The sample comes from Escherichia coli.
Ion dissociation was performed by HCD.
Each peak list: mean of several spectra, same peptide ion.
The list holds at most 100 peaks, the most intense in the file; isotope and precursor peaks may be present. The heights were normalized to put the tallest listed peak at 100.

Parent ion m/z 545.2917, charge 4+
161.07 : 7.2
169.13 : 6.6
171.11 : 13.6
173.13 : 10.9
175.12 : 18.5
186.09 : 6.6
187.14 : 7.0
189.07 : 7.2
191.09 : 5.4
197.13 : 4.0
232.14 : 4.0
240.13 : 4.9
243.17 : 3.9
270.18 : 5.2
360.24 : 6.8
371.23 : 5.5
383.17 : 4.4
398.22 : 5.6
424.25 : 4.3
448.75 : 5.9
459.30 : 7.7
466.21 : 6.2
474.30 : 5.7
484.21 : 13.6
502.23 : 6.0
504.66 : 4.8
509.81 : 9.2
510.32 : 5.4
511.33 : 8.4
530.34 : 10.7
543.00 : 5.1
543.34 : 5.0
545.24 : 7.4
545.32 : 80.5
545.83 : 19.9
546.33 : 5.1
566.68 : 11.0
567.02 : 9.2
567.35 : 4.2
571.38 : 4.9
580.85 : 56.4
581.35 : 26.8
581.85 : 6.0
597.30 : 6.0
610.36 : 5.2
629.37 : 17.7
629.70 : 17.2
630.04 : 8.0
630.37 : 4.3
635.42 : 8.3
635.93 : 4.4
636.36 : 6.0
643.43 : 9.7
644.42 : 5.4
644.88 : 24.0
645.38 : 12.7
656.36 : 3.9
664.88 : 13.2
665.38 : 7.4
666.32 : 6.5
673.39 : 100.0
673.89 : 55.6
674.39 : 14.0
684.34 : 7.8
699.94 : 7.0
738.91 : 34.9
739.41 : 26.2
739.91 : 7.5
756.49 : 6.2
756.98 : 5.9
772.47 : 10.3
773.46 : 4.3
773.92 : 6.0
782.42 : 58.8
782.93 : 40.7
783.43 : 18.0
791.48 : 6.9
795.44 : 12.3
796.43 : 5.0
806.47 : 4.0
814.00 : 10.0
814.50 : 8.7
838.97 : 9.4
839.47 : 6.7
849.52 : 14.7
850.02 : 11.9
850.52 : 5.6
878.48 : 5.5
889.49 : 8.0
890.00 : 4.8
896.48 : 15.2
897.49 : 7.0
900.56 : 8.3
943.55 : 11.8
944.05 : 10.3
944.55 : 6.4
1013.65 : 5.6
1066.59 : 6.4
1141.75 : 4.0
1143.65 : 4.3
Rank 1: AGGGSATLSMGQAAARFGLSLVR
Confidence in the match: 99%
PTMs: none
Elemental formula: C92H156N30O29S
Intensity explained: 55%
Cleavages seen: 12 of 22
Protein: Malate dehydrogenase (mdh, P61889)
Residues: 218-240
Residues the ladder does not order: A1-G3, G4-A6, A15-R16, F17-L19, S20-V22
Peaks accounted for:
| m/z | ion |
|---|---|
| 673.39 | y13^2 |
| 782.42 | y15^2 |
| 580.85 | y11^2 |
| 673.89 | y13^2 M+1 |
| 782.93 | y15^2 M+1 |
| 738.91 | y14^2 |
| 581.35 | y11^2 M+1 |
| 739.41 | y14^2 M+1 |
| 644.88 | y12^2 |
| 175.12 | y1 |
| 783.43 | y15^2 M+2 |
| 674.39 | y13^2 M+2 |
| 484.21 | b7-18 |
| 171.11 | internal GL |
| 664.88 | y13-17^2 |
| 645.38 | y12^2 M+1 |
| 838.97 | y16^2 |
| 509.81 | y9^2 |
| 889.49 | y17^2 |
| 684.34 | b9-18 |
| 739.91 | y14^2 M+2 |
| 665.38 | y13-17^2 M+1 |
| 189.07 | internal MG |
| 161.07 | internal MG-28 |
| 791.48 | y7 |
| 839.47 | y16^2 M+1 |
| 186.09 | b3 |
| 502.23 | b7 |
| 773.92 | y15-17^2 |
| 581.85 | y11^2 M+2 |
| 597.30 | b8-18 |
| 474.30 | y4 |
| 371.23 | internal GLSL |
| 510.32 | y9^2 M+1 |
| 890.00 | y17^2 M+1 |
| 383.17 | b6-18 |
| 773.46 | y7-18 |
| 1143.65 | y11-17 |